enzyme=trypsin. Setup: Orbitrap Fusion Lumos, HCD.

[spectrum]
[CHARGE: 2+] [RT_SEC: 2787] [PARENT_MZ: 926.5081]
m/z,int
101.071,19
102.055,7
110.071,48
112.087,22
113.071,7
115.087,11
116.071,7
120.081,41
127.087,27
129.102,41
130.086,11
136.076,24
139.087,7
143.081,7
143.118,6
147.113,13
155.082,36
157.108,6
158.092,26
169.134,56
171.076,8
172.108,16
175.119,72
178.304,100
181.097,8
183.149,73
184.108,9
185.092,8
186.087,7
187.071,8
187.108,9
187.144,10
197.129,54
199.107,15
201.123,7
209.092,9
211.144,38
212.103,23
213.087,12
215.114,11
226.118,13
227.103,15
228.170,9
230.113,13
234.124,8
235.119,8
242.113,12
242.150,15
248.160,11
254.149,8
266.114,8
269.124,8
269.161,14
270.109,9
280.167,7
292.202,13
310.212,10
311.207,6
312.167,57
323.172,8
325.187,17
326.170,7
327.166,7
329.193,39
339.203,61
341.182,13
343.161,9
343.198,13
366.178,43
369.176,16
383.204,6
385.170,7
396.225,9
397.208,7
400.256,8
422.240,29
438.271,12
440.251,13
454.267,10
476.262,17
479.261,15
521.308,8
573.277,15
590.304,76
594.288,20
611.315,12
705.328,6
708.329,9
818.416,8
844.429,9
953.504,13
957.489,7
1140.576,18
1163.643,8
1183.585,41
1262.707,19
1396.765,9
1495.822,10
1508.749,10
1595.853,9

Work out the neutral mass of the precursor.
That works out to 1851.002 Da: (m/z − 1.00728) × 2.

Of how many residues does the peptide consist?
Peptide length = 16 residues.

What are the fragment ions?
imm(Q)	101.071
imm(E)	102.055
imm(R-NH3)	112.087
imm(F)	120.081
y1-H2O	157.108
y1-NH3	158.092
a2	169.134
y1	175.119
b2	197.129
y2-NH3	215.114
b3-H2O	292.202
b3	310.212
y3-NH3	312.167
internal-IQT-H2O	325.187
y3	329.193
internal-PIQ	339.203
internal-LDN	343.161
internal-IQT	343.198
internal-PER	383.204
b4	438.271
internal-PIQT	440.251
y4	476.262
b5-H2O	521.308
y5-NH3	573.277
y5	590.304
internal-PERLD	611.315
y6	705.328
y7	818.416
y8-NH3	957.489
y10-NH3	1183.585
b11	1262.707

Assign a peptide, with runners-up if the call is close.
VPIQTLPERLDNFPGR
Match confidence: near certain, 99%

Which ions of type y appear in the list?
y1, y3, y4, y5, y6 and y7.

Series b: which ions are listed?
b2, b3, b4 and b11.

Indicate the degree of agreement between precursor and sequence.
The error is +0.7 ppm, given a calculated m/z of 926.5074.